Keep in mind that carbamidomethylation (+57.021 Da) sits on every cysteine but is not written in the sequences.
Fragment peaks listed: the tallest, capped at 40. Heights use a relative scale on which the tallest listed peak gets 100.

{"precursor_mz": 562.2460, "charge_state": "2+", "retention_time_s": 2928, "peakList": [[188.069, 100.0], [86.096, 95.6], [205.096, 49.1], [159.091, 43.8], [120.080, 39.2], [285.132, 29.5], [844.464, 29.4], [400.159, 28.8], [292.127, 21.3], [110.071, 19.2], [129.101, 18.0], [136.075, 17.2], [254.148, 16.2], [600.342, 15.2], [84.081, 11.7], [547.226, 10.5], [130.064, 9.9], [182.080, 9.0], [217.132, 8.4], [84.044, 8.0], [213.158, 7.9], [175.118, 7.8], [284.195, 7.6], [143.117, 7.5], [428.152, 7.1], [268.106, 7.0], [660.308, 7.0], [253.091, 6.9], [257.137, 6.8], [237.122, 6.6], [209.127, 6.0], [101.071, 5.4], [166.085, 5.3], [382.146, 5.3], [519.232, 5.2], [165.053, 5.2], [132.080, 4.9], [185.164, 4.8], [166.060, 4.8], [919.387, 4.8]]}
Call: FHDFLGDSW (secure)
Formula: C54H66N12O15
Calculated monoisotopic mass: 1122.4771 Da
Mass error: +0.3 ppm
Measured neutral mass: 1122.477 Da
Cleavage: one end was not made by the enzyme
Matched peaks: imm L/I 86.096, imm H 110.071, imm F 120.080, imm W 159.091, y(1) 205.096, int HD 253.091, a(2) 257.137, b(2) 285.132, y(2) 292.127, b(3)-H2O 382.146, b(3) 400.159, a(4) 519.232, b(4) 547.226, b(5) 660.308, b(8) 919.387

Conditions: Peptides were produced with trypsin as the protease. MS2 fragmentation method: HCD.